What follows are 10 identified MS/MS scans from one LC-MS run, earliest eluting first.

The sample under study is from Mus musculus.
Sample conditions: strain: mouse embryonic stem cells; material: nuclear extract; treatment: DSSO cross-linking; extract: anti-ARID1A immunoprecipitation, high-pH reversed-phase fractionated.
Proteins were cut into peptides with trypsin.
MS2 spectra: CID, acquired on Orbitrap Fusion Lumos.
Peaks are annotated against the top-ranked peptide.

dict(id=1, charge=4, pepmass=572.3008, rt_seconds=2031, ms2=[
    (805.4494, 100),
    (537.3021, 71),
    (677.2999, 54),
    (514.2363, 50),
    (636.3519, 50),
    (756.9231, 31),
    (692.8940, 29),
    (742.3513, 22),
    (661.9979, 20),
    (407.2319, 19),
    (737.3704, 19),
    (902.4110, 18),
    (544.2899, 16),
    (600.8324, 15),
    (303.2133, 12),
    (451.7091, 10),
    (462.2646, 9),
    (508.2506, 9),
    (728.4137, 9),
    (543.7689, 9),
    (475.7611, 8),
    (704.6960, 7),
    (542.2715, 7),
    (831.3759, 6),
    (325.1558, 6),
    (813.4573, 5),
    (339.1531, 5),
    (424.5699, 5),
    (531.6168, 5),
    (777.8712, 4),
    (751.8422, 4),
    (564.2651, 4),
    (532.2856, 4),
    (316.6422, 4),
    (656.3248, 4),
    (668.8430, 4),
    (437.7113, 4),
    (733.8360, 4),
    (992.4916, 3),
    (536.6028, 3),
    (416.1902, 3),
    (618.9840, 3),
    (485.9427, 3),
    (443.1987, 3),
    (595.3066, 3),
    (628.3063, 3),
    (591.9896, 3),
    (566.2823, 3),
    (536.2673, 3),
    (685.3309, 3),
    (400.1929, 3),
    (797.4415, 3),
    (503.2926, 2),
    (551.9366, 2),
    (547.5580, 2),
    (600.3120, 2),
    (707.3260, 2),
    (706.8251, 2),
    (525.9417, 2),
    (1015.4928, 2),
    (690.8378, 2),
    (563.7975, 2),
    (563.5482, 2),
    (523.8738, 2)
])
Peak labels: 303.2133 (y2+) | 503.2926 (y4+) | 813.4573 (y7+) | 407.2319 (y7++) | 475.7611 (y8++) | 544.2899 (y9++) | 600.8324 (y10++) | 636.3519 (y11++) | 424.5699 (y11+++) | 692.8940 (y12++) | 462.2646 (y12+++) | 728.4137 (y13++) | 485.9427 (y13+++) | 756.9231 (y14++) | 805.4494 (y15++) | 537.3021 (y15+++) | 400.1929 (b3+) | 514.2363 (b4+) | 677.2999 (b5+) | 339.1531 (b5++) | 831.3759 (b7+) | 416.1902 (b7++) | 902.4110 (b8+) | 451.7091 (b8++) | 1015.4928 (b9+) | 508.2506 (b9++) | 543.7689 (b10++) | 600.3120 (b11++) | 668.8430 (b12++) | 737.3704 (b13++) | 595.3066 (b16+++) | 618.9840 (b17+++) | 992.4916 (b18++) | 661.9979 (b18+++) | 704.6960 (b19+++) | 443.1987 (b8-NH3++)
Hits: {"RDQNYPGAIAIHHPNVAEKR": "99%"}
Modifications: none
Error: -1.6 ppm
Backbone bonds with an ion: 15 of 19

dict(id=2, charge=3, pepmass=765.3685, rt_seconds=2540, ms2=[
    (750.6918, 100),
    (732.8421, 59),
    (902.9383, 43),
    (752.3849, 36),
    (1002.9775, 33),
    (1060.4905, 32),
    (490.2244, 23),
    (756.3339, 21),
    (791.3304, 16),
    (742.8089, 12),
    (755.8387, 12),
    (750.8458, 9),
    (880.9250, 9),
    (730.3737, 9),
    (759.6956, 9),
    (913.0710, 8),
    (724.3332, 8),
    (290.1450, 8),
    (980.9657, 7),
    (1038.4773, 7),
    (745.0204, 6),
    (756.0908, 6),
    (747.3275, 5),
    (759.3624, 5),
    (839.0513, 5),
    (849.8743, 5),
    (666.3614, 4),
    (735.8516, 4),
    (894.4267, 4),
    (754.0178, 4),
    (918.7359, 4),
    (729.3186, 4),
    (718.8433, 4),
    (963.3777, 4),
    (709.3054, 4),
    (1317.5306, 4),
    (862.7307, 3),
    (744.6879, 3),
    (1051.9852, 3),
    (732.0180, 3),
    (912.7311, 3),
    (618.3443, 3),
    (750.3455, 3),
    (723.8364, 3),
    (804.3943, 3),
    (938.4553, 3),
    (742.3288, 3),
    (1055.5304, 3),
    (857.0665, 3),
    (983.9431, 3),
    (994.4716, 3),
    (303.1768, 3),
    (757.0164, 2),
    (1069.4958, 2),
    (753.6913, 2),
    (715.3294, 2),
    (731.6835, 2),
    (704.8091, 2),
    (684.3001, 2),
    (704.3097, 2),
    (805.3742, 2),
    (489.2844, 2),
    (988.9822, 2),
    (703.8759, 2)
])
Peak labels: 290.1450 (y2+) | 490.2244 (y4+) | 791.3304 (y6+) | 963.3777 (y8+) | 1317.5306 (y11+) | 849.8743 (y14++) | 731.6835 (y18+++) | 489.2844 (b8++) | 666.3614 (b11++) | 752.3849 (b13++) | 902.9383 (b15++) | 938.4553 (b16++) | 1002.9775 (b17++) | 1060.4905 (b18++) | 894.4267 (b15-NH3++) | 994.4716 (b17-NH3++) | 1051.9852 (b18-NH3++) | 759.3624 (precursor-H2O+++) | 759.6956 (precursor-NH3+++) | 732.0180 (y18+++ isotope)
Hits: {"TPLQRPQRPQEGDWDAEDR": "90%"}
Modifications: none
Error: +0.0 ppm
Backbone bonds with an ion: 9 of 18

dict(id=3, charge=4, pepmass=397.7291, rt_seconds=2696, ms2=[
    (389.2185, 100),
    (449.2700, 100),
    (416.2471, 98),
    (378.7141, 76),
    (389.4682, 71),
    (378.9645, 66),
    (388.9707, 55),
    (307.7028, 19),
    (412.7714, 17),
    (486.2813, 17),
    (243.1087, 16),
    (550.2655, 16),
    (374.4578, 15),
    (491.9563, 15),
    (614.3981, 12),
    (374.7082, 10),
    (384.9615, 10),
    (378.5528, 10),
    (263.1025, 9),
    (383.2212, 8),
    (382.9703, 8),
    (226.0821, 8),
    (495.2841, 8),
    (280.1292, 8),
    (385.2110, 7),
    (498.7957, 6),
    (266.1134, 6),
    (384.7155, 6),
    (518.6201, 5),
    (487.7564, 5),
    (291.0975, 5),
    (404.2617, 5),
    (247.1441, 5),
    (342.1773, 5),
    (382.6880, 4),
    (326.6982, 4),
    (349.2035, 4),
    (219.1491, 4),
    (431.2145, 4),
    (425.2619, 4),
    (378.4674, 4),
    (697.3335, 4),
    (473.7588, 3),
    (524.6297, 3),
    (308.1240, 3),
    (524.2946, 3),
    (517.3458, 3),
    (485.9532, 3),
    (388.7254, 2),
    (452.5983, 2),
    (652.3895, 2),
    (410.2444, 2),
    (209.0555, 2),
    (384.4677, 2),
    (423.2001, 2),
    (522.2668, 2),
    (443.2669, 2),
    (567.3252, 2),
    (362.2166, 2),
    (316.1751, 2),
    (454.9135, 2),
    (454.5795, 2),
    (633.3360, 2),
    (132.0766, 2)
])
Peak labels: 404.2617 (y3+) | 517.3458 (y4+) | 614.3981 (y5+) | 307.7028 (y5++) | 412.7714 (y7++) | 498.7957 (y9++) | 567.3252 (y10++) | 378.5528 (y10+++) | 416.2471 (y11+++) | 449.2700 (y12+++) | 491.9563 (y13+++) | 243.1087 (b2+) | 342.1773 (b3+) | 382.6880 (b7++) | 431.2145 (b8++) | 487.7564 (b9++) | 226.0821 (b2-NH3+) | 423.2001 (internal LHGD)
Hits: {"NQVLHGDPLPLTRK": "99%"}
Modifications: none
Error: -1.2 ppm
Backbone bonds with an ion: 10 of 13

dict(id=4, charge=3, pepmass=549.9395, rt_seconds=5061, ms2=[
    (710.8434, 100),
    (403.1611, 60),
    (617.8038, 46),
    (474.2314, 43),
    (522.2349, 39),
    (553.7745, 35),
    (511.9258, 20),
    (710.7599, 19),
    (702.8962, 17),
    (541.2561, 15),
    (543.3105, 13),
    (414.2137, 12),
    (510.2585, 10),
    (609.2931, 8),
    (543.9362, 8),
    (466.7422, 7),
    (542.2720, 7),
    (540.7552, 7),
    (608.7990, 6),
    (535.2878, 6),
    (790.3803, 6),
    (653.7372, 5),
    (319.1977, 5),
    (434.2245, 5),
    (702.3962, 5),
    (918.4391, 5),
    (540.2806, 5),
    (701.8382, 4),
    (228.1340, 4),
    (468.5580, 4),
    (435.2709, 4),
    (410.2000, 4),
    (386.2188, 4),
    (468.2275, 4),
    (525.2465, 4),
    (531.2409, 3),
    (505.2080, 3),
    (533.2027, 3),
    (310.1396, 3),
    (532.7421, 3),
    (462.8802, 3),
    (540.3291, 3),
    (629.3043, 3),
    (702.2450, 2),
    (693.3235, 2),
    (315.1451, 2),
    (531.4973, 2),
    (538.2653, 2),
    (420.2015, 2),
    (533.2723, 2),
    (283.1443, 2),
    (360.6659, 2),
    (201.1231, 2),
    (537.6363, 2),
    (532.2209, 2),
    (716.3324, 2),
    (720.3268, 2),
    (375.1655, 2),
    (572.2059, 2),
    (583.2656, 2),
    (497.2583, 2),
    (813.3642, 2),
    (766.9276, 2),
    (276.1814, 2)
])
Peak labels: 420.2015 (y3+) | 583.2656 (y4+) | 720.3268 (y5+) | 360.6659 (y5++) | 410.2000 (y6++) | 466.7422 (y7++) | 510.2585 (y8++) | 553.7745 (y9++) | 617.8038 (y10++) | 710.8434 (y11++) | 474.2314 (y11+++) | 511.9258 (y12+++) | 228.1340 (b3+) | 414.2137 (b4+) | 542.2720 (b5+) | 629.3043 (b6+) | 716.3324 (b7+) | 533.2723 (b10++) | 608.7990 (y10-H2O++) | 609.2931 (y10-NH3++) | 701.8382 (y11-H2O++) | 525.2465 (b5-NH3+) | 386.2188 (a4+) | 543.9362 (precursor-H2O+++) | 201.1231 (internal SI) | 315.1451 (internal WQ) | 531.2409 (internal VHYM)
Hits: {"GGIWQSSIVHYMNR": "99%"}
Modifications: none
Error: -1.3 ppm
Backbone bonds with an ion: 10 of 13

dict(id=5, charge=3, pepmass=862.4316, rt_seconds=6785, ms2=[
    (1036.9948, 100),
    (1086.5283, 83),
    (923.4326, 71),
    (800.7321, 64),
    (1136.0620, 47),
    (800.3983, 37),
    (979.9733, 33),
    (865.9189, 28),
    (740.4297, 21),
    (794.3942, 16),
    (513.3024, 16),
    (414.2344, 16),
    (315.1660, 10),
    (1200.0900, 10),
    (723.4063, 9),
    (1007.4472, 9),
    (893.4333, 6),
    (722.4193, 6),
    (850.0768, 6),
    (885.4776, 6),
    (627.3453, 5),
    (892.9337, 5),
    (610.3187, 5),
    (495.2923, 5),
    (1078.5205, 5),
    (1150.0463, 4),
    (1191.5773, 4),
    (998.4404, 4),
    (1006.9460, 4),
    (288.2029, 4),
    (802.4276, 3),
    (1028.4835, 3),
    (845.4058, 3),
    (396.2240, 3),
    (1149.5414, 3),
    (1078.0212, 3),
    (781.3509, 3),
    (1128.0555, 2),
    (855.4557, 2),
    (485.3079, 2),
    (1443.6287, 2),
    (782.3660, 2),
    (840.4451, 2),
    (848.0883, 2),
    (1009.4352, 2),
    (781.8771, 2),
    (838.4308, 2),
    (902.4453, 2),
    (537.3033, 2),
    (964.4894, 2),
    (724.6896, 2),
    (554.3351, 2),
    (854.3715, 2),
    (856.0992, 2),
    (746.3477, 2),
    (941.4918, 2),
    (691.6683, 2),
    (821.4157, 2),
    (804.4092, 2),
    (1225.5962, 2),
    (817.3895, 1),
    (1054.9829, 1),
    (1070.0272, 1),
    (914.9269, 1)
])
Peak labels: 288.2029 (y2+) | 964.4894 (y8+) | 1225.5962 (y10+) | 746.3477 (y12++) | 781.8771 (y13++) | 817.3895 (y14++) | 865.9189 (y15++) | 923.4326 (y16++) | 979.9733 (y17++) | 1036.9948 (y18++) | 1086.5283 (y19++) | 1136.0620 (y20++) | 1200.0900 (y21++) | 800.3983 (y21+++) | 315.1660 (b3+) | 414.2344 (b4+) | 513.3024 (b5+) | 627.3453 (b6+) | 740.4297 (b7+) | 855.4557 (b8+) | 892.9337 (b16++) | 1149.5414 (b21++) | 914.9269 (y16-NH3++) | 1028.4835 (y18-NH3++) | 1078.0212 (y19-NH3++) | 1191.5773 (y21-NH3++) | 396.2240 (b4-H2O+) | 495.2923 (b5-H2O+) | 610.3187 (b6-NH3+) | 722.4193 (b7-H2O+) | 723.4063 (b7-NH3+) | 838.4308 (b8-NH3+) | 485.3079 (a5+) | 800.7321 (y21+++ isotope) | 893.4333 (b16++ isotope) | 1078.5205 (y19-NH3++ isotope) | 1150.0463 (b21++ isotope)
Hits: {"SVQVVNLDPAAEHFNYPVMADIR": "99%"}
Modifications: none
Error: -0.6 ppm
Backbone bonds with an ion: 14 of 22

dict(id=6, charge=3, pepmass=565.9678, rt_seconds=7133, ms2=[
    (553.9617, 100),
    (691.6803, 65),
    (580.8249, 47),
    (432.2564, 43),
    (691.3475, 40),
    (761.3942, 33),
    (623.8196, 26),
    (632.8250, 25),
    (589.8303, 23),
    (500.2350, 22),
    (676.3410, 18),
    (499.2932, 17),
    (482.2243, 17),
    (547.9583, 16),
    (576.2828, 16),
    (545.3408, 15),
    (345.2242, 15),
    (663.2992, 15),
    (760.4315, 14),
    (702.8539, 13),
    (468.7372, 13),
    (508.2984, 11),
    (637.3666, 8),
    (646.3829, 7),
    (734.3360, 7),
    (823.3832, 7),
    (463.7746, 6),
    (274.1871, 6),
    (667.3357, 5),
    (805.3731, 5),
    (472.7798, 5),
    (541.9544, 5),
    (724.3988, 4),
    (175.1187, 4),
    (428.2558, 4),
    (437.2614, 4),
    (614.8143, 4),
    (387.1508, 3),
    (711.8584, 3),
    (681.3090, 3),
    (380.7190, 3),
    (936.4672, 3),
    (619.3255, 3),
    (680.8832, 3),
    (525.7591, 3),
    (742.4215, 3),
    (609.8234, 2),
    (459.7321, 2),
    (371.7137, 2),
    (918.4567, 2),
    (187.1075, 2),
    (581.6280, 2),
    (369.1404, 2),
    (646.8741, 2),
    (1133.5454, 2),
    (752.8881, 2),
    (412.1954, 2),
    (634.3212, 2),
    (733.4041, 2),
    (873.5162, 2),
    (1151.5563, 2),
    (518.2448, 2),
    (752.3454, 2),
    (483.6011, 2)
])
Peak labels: 175.1187 (y1+) | 274.1871 (y2+) | 345.2242 (y3+) | 432.2564 (y4+) | 545.3408 (y5+) | 646.3829 (y6+) | 760.4315 (y7+) | 380.7190 (y7++) | 873.5162 (y8+) | 437.2614 (y8++) | 472.7798 (y9++) | 508.2984 (y10++) | 589.8303 (y11++) | 733.4041 (y14++) | 518.2448 (b5+) | 681.3090 (b6+) | 752.3454 (b7+) | 823.3832 (b8+) | 936.4672 (b9+) | 1151.5563 (b11+) | 742.4215 (y7-H2O+) | 371.7137 (y7-H2O++) | 428.2558 (y8-H2O++) | 463.7746 (y9-H2O++) | 499.2932 (y10-H2O++) | 580.8249 (y11-H2O++) | 637.3666 (y12-H2O++) | 680.8832 (y13-H2O++) | 724.3988 (y14-H2O++) | 387.1508 (b4-H2O+) | 500.2350 (b5-H2O+) | 663.2992 (b6-H2O+) | 734.3360 (b7-H2O+) | 805.3731 (b8-H2O+) | 918.4567 (b9-H2O+) | 1133.5454 (b11-H2O+)
Hits: {"ETSSLYAALNTLSAVR": "99%"}
Modifications: none
Error: -1.4 ppm
Backbone bonds with an ion: 12 of 15

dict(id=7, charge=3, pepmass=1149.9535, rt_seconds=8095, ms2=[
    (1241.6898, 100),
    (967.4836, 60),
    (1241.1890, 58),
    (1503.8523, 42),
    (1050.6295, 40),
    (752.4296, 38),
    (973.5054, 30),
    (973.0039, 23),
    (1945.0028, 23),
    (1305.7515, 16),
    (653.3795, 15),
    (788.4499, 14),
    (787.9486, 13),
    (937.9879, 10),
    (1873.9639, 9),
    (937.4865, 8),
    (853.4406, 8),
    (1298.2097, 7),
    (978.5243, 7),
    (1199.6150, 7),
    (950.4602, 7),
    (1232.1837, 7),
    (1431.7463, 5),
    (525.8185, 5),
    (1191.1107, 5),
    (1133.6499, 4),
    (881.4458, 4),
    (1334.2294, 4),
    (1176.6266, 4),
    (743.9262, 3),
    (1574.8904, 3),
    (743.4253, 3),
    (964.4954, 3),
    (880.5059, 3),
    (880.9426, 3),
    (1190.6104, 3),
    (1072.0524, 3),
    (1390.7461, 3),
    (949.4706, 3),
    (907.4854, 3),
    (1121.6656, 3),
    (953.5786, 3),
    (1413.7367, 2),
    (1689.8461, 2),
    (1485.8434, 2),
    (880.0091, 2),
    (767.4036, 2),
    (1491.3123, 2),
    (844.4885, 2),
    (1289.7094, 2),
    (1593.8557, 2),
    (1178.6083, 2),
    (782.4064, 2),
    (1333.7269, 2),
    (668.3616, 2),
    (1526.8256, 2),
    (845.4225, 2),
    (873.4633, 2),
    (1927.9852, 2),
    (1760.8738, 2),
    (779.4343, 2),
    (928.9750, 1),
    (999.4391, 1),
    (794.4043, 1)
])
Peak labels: 953.5786 (y9+) | 1050.6295 (y10+) | 525.8185 (y10++) | 1121.6656 (y11+) | 1305.7515 (y13+) | 653.3795 (y13++) | 1503.8523 (y15+) | 752.4296 (y15++) | 1574.8904 (y16+) | 787.9486 (y16++) | 844.4885 (y17++) | 880.0091 (y18++) | 1241.1890 (y25++) | 1298.2097 (y26++) | 1333.7269 (y27++) | 1390.7461 (y28++) | 668.3616 (b7+) | 782.4064 (b8+) | 853.4406 (b9+) | 967.4836 (b10+) | 1689.8461 (b17+) | 1760.8738 (b18+) | 1873.9639 (b19+) | 1945.0028 (b20+) | 1485.8434 (y15-H2O+) | 743.4253 (y15-H2O++) | 779.4343 (y16-NH3++) | 1232.1837 (y25-H2O++) | 949.4706 (b10-H2O+) | 950.4602 (b10-NH3+) | 1927.9852 (b20-NH3+) | 743.9262 (y15-H2O++ isotope) | 788.4499 (y16++ isotope) | 880.5059 (y18++ isotope) | 1241.6898 (y25++ isotope) | 1334.2294 (y27++ isotope)
Hits: {"AEPVASLNANPPNSDLVALAPTPSAPPPTLALVSR": "90%"}
Modifications: none
Error: -0.7 ppm
Backbone bonds with an ion: 12 of 34

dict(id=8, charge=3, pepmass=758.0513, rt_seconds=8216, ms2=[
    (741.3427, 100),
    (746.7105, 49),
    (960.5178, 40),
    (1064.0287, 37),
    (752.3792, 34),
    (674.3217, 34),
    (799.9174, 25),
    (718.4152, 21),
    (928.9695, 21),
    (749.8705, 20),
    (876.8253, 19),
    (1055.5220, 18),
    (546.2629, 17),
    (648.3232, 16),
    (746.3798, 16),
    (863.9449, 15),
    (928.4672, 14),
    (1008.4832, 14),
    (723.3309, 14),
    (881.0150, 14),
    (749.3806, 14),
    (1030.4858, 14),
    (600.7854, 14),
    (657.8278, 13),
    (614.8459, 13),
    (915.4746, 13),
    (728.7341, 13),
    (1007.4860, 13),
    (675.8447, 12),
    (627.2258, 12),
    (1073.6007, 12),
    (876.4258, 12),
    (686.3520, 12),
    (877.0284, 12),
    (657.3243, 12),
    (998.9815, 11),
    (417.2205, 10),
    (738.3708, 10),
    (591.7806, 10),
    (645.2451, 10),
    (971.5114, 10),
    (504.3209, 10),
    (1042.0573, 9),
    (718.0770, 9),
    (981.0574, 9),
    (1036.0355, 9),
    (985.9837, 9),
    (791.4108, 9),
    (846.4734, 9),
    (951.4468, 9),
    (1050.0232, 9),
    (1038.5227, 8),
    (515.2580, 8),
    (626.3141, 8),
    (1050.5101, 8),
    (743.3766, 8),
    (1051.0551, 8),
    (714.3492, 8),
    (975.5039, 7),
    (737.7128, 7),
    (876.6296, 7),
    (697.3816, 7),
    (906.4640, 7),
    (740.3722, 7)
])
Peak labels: 417.2205 (y3+) | 546.2629 (y4+) | 674.3217 (y5+) | 1030.4858 (y8+) | 971.5114 (y16++) | 1036.0355 (y17++) | 686.3520 (b12++) | 743.3766 (b13++) | 799.9174 (b14++) | 863.9449 (b15++) | 928.4672 (b16++) | 906.4640 (y15-NH3++) | 791.4108 (b14-NH3++) | 752.3792 (precursor-NH3+++) | 928.9695 (b16++ isotope)
Hits: {"NSEIDELKSLIENLQENQR": "90%"}
Modifications: none
Error: -1.0 ppm
Backbone bonds with an ion: 8 of 18

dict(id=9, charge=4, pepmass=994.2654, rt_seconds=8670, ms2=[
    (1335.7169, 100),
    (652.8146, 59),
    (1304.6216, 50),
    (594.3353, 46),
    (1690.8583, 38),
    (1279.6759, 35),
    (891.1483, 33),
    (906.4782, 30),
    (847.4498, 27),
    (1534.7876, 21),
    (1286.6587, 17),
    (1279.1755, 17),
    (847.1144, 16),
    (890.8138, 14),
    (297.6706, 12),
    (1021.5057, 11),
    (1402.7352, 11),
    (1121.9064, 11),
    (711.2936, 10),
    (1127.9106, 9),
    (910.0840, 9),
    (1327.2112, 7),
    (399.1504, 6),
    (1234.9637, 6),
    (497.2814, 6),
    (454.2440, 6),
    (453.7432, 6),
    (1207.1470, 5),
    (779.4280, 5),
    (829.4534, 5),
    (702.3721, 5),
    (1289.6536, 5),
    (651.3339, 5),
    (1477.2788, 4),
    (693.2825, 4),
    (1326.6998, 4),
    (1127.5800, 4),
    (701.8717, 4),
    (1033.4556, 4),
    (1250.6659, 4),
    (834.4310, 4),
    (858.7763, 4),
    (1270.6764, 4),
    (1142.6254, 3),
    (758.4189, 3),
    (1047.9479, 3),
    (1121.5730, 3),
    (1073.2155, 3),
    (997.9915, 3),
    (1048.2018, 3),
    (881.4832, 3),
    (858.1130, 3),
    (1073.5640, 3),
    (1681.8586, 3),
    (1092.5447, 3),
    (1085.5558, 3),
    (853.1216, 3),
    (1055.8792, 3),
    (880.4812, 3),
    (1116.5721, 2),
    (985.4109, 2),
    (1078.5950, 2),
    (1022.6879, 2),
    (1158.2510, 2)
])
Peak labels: 497.2814 (y5+) | 594.3353 (y6+) | 297.6706 (y6++) | 906.4782 (y9+) | 453.7432 (y9++) | 1021.5057 (y10+) | 1092.5447 (y11+) | 1304.6216 (y13+) | 652.8146 (y13++) | 1286.6587 (y25++) | 858.1130 (y25+++) | 1158.2510 (y33+++) | 758.4189 (b7+) | 829.4534 (b8+) | 1289.6536 (b12+) | 1402.7352 (b13+) | 1078.5950 (b20++) | 1142.6254 (b21++) | 1207.1470 (b22++) | 1250.6659 (b23++) | 1279.1755 (b24++) | 1335.7169 (b25++) | 1477.2788 (b28++) | 1534.7876 (b29++) | 1690.8583 (b32++) | 1326.6998 (b25-H2O++) | 1327.2112 (b25-NH3++) | 1681.8586 (b32-H2O++) | 399.1504 (internal PDAD) | 454.2440 (y9++ isotope) | 1279.6759 (b24++ isotope)
Hits: {"ALIGFQQAPFSELPPPIHVLQESGLPDADPSQPPGAPR": "90%"}
Modifications: none
Error: -1.2 ppm
Backbone bonds with an ion: 16 of 37

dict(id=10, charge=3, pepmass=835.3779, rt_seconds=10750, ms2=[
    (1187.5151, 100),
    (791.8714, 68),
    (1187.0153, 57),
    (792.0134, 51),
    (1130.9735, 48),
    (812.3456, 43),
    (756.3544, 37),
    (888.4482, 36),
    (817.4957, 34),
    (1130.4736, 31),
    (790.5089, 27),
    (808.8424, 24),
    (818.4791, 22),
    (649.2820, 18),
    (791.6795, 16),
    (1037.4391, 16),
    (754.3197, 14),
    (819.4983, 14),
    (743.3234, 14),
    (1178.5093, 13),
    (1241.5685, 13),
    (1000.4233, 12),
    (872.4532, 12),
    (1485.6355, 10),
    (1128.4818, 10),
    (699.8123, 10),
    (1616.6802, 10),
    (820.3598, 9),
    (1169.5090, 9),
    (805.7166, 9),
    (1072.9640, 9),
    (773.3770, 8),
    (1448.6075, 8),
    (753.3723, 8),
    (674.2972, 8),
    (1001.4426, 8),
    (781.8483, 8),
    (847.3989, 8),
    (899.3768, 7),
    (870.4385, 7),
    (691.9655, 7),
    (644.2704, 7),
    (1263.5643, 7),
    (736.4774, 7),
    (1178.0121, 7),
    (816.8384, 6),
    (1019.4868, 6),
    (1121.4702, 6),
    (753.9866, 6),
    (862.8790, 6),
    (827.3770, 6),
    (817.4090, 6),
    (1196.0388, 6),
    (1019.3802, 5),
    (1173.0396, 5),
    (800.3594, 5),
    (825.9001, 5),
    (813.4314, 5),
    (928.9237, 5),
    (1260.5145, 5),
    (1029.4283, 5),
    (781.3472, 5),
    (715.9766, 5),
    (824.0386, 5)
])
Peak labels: 888.4482 (y8+) | 1019.4868 (y9+) | 1263.5643 (y11+) | 649.2820 (b5+) | 812.3456 (b6+) | 899.3768 (b7+) | 1000.4233 (b8+) | 1128.4818 (b9+) | 1241.5685 (b10+) | 1485.6355 (b12+) | 1616.6802 (b13+) | 870.4385 (y8-H2O+)
Hits: {"DIEQYYSTQIDEMPM[Oxidation]NVADLI": "90%"}
Modifications: oxidation on M15
Error: -0.6 ppm
Backbone bonds with an ion: 8 of 20